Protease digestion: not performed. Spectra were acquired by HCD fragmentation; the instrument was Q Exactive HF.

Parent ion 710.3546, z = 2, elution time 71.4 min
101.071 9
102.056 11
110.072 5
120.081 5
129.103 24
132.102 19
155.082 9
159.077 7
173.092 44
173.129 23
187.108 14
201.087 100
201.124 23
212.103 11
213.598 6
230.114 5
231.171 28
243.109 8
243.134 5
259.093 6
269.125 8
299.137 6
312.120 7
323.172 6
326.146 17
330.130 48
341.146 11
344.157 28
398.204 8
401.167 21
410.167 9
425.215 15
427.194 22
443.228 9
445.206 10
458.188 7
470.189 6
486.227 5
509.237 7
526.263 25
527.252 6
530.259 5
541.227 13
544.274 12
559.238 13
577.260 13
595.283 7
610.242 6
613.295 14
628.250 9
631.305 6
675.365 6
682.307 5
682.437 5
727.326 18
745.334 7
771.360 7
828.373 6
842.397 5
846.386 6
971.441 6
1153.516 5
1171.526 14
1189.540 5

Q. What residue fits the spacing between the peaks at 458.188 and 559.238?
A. Observed difference: 101.050. Matching residue: threonine (T). Residue mass: 101.048.

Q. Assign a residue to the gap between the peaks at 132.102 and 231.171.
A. Peak-to-peak difference 99.069; matches valine (V), residue mass 99.068.

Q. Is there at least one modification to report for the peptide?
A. No modifications to list.

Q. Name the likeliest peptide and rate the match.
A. AEEAGTSVTGGQTVL, probability 0.99

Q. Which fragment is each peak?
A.
101.071  immonium Q
102.056  immonium E
132.102  y(1)
159.077  int. GT
173.092  a(2)
173.129  int. VT-CO
187.108  int. SV
201.087  b(2)
201.124  int. VT
212.103  int. QT-H2O
230.114  int. QT
231.171  y(2)
243.109  int. GGQ
259.093  int. EE
312.120  b(3)-H2O
330.130  b(3)
344.157  int. TGGQ
401.167  b(4)
458.188  b(5)
541.227  b(6)-H2O
559.238  b(6)
675.365  y(7)
727.326  b(8)-H2O
745.334  b(8)
828.373  b(9)-H2O
846.386  b(9)
1171.526  b(13)-H2O
1189.540  b(13)